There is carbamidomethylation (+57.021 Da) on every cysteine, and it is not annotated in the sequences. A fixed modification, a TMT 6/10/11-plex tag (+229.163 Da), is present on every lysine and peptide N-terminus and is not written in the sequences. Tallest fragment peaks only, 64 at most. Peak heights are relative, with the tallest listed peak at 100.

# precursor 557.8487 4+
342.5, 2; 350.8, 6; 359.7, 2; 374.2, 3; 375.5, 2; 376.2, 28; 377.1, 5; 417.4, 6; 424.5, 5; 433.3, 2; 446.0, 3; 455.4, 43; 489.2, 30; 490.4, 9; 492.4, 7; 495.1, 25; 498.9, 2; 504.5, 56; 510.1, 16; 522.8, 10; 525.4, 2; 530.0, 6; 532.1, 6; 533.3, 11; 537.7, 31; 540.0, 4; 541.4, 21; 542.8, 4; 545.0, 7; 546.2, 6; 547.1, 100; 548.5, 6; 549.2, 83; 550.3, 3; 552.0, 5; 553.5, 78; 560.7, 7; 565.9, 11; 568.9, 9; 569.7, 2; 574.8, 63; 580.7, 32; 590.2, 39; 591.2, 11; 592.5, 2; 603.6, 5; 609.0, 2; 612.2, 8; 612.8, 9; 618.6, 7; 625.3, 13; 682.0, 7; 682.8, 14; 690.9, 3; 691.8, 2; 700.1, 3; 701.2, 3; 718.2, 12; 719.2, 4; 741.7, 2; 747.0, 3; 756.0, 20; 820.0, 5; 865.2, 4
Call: KIGILHENFQTLK
Chance of being right: 99%
Mods: only the fixed ones; Elemental formula: C95[13C]12H177N22[15N]3O25; Error: -0.2 ppm; Matched intensity: 52%; Backbone bonds with an ion: 6 of 12; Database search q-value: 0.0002; Source protein: Cytoplasmic dynein 1 light intermediate chain 1 (Dync1li1, Q8R1Q8); Location: 332-344; Observed mass: 2227.366 Da; Order not shown by the fragments: K1-E7
Peak identities: 376.2 is y1 | 489.2 is y2 | 590.2 is y3 | 718.2 is y4 | 625.3 is b7²⁺ | 682.8 is b8²⁺ | 455.4 is b8³⁺ | 504.5 is b9³⁺ | 547.1 is b10³⁺ | 580.7 is b11³⁺ | 756.0 is b9²⁺ or y11-H2O²⁺ | 553.5 is p-H2O⁴⁺ | 377.1 is y1 iso1 | 591.2 is y3 iso1 | 719.2 is y4 iso1

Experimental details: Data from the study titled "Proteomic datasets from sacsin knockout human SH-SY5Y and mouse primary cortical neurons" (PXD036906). Derived from Mus musculus. The digesting enzyme was trypsin. Fragment ions were generated by CID. Low-resolution MS/MS; allow 0.5 m/z on fragment masses.